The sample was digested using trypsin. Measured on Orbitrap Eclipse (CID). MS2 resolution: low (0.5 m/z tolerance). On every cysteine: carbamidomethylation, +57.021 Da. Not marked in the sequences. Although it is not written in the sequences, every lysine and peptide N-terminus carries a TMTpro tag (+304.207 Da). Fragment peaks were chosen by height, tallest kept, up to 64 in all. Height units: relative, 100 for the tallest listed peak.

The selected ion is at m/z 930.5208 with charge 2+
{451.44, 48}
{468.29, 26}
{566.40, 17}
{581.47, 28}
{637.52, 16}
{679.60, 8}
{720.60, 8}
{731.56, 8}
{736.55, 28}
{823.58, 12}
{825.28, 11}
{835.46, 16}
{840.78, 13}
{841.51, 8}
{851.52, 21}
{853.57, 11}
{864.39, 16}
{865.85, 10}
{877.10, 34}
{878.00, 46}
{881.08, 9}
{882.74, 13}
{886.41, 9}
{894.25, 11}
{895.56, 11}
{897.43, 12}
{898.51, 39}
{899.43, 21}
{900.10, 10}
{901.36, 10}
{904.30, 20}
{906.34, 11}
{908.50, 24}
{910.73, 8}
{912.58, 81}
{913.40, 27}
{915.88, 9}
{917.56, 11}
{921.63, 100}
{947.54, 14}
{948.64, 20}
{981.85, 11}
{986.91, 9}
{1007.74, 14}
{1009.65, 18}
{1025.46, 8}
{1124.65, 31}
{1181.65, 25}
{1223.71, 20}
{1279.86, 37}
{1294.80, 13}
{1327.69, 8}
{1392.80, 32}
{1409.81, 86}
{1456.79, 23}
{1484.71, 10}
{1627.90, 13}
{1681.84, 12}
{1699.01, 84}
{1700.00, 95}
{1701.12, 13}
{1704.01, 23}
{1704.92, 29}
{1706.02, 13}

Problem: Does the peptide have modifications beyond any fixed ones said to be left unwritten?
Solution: No, none.

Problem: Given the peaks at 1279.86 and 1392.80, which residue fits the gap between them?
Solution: The gap amounts to 112.94; the matching residue is leucine or isoleucine (L/I) at residue mass 113.08.

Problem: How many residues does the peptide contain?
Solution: It has 12 residues.

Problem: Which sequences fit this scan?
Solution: {"YIGSQGVDVADK": "high, 99%"}

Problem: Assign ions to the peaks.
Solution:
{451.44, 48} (y1)
{468.29, 26} (b1)
{566.40, 17} (y2)
{581.47, 28} (b2)
{637.52, 16} (y3)
{679.60, 8} (unassigned)
{720.60, 8} (unassigned)
{731.56, 8} (unassigned)
{736.55, 28} (y4)
{823.58, 12} (unassigned)
{825.28, 11} (unassigned)
{835.46, 16} (b5-H2O)
{840.78, 13} (unassigned)
{841.51, 8} (unassigned)
{851.52, 21} (y5)
{853.57, 11} (b5)
{864.39, 16} (unassigned)
{865.85, 10} (unassigned)
{877.10, 34} (unassigned)
{878.00, 46} (unassigned)
{881.08, 9} (unassigned)
{882.74, 13} (unassigned)
{886.41, 9} (unassigned)
{894.25, 11} (unassigned)
{895.56, 11} (unassigned)
{897.43, 12} (unassigned)
{898.51, 39} (unassigned)
{899.43, 21} (unassigned)
{900.10, 10} (unassigned)
{901.36, 10} (unassigned)
{904.30, 20} (unassigned)
{906.34, 11} (unassigned)
{908.50, 24} (unassigned)
{910.73, 8} (unassigned)
{912.58, 81} (unassigned)
{913.40, 27} (unassigned)
{915.88, 9} (unassigned)
{917.56, 11} (unassigned)
{921.63, 100} (p-H2O++)
{947.54, 14} (unassigned)
{948.64, 20} (unassigned)
{981.85, 11} (unassigned)
{986.91, 9} (unassigned)
{1007.74, 14} (y7)
{1009.65, 18} (b7)
{1025.46, 8} (unassigned)
{1124.65, 31} (b8)
{1181.65, 25} (unassigned)
{1223.71, 20} (b9)
{1279.86, 37} (y10)
{1294.80, 13} (b10)
{1327.69, 8} (unassigned)
{1392.80, 32} (y11)
{1409.81, 86} (b11)
{1456.79, 23} (unassigned)
{1484.71, 10} (unassigned)
{1627.90, 13} (unassigned)
{1681.84, 12} (unassigned)
{1699.01, 84} (unassigned)
{1700.00, 95} (unassigned)
{1701.12, 13} (unassigned)
{1704.01, 23} (unassigned)
{1704.92, 29} (unassigned)
{1706.02, 13} (unassigned)

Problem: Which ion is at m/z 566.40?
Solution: m/z 566.40 = y2; the last 2 residues (DK), charge 1+.

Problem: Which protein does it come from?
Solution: ATP-dependent zinc metalloprotease FtsH (ftsH, A0A5P2ATU7), residues 84 to 95.

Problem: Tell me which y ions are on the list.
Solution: y1, y2, y3, y4, y5, y7, y10 and y11.